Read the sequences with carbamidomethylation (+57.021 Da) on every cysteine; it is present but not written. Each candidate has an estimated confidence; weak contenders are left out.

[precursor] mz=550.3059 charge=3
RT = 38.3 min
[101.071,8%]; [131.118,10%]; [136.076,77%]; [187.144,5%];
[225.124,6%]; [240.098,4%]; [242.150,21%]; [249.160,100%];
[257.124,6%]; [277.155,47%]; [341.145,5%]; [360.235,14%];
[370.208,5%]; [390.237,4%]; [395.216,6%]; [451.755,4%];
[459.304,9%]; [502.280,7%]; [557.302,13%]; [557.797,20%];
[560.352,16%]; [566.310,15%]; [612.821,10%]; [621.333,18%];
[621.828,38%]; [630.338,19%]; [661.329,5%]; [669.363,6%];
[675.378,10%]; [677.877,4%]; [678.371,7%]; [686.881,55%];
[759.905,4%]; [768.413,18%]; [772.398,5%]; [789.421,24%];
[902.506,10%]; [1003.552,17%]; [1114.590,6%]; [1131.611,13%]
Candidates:
* LYLQQTLNDTVGRK [99%]
Monoisotopic mass: 1647.8944 Da; Share of listed intensity explained: 92%; Cleavages seen: 11 of 13; Residues the ladder does not order: G12-K14
Annotated peaks: immonium Q (101.071), immonium Y (136.076), internal LQ (242.150), a2 (249.160), internal QQ (257.124), b2 (277.155), y3 (360.235), internal LQQ (370.208), b3 (390.237), y7++ (395.216), y8++ (451.755), y4 (459.304), y9++ (502.280), y10-H2O++ (557.302), y10-NH3++ (557.797), y5 (560.352), y10++ (566.310), y11-H2O++ (621.333), y11-NH3++ (621.828), y11++ (630.338), y6 (675.378), y12-H2O++ (677.877), y12-NH3++ (678.371), y12++ (686.881), y13-NH3++ (759.905), y13++ (768.413), y7-NH3 (772.398), y7 (789.421), y8 (902.506), y9 (1003.552), y10-NH3 (1114.590), y10 (1131.611)

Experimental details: The sample was prepared from Homo sapiens. Conditions of this sample: strain: HEK293T; medium: DMEM with 10% fetal calf serum and 2 mM glutamine; method: Q Exactive, HCD, label-free. The proteins were cleaved with trypsin. Fragmented using HCD.